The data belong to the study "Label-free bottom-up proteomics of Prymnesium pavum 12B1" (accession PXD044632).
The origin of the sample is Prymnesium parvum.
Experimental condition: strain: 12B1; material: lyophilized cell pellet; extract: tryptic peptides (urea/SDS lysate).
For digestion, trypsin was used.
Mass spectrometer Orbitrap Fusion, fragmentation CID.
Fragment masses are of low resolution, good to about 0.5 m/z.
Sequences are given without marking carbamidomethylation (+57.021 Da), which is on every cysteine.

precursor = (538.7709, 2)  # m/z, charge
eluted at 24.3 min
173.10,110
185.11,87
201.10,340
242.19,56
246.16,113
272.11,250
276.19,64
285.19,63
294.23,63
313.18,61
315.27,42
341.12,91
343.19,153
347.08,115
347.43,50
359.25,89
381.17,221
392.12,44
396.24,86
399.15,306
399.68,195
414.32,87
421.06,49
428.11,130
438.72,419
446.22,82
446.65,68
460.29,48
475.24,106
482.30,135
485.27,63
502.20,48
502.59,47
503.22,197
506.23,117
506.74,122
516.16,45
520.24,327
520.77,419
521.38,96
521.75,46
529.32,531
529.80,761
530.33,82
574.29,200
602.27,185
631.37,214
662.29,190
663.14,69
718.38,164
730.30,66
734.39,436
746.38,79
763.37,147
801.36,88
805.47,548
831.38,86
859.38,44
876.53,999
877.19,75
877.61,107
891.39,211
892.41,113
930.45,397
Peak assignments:
246.16,y2
359.25,y3
460.29,y4
574.29,y5
734.39,y6
805.47,y7
876.53,y8
438.72,y8++
201.10,b2
272.11,b3
343.19,b4
503.22,b5
718.38,b7
831.38,b8
930.45,b9
859.38,y8-NH3
485.27,b5-H2O
173.10,a2
315.27,a4
475.24,a5
529.80,precursor-H2O++
Proposed sequence: AEAACNTIVK
Match probability: 0.99
Elemental formula: C44H77N13O16S
Explained intensity: 50%
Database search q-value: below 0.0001
Protein's organism: Prymnesium parvum